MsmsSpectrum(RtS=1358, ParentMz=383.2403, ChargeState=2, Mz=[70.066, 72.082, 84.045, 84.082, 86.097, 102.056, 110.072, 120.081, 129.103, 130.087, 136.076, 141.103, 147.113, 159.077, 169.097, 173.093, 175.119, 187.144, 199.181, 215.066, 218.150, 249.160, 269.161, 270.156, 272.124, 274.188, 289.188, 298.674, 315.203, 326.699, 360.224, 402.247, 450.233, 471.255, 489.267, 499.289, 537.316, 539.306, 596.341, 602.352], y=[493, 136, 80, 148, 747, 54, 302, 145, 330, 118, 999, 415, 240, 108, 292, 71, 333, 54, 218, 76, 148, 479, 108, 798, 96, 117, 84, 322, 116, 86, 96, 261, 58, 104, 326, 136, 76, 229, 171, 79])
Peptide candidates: {"LIHGGLR": 0.70, "none of these": 0.30}
Neutral mass: 764.466 Da
Annotation: 175.12: y1, 402.25: y4, 539.31: y5, 270.16: y5++, 326.70: y6++, 199.18: a2, 86.10: imm(L/I), 110.07: imm(H)

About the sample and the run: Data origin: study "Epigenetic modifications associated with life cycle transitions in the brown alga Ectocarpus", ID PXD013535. The sample was taken from Ectocarpus siliculosus. Recorded for this sample: strain: Ec32; material: histones from isolated nuclei; extract: acid-extracted histones, SDS-PAGE gel band, protease digest. Proteins were digested with trypsin. Which instrument and fragmentation? Q Exactive HF-X and HCD.